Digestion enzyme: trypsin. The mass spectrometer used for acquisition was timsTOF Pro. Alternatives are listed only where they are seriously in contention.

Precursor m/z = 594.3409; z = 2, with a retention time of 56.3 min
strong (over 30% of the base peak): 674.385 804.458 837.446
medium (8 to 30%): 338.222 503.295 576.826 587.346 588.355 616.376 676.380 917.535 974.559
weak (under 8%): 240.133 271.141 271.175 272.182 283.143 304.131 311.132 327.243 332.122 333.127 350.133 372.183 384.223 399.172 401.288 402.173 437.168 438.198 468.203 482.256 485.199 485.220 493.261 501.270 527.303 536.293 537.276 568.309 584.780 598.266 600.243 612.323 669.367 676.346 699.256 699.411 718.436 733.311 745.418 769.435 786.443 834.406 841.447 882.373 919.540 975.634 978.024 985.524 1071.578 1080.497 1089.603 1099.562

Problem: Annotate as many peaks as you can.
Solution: {"y4": 503.295, "y5": 616.376, "y7": 804.458, "y8": 917.535, "y9": 974.559, "b3": 271.141, "b4": 384.223, "y6-18": 699.411, "y7-18": 786.443, "y10-17": 1071.578, "y10-17^2": 536.293}

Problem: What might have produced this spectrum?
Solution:
  VNGISTILQSR | 99%
Probably mixed in: SDFYSDAIIR (2+, m/z 593.79): b3 350.133, y3 401.288, y5 587.346, y6 674.385, y7 837.446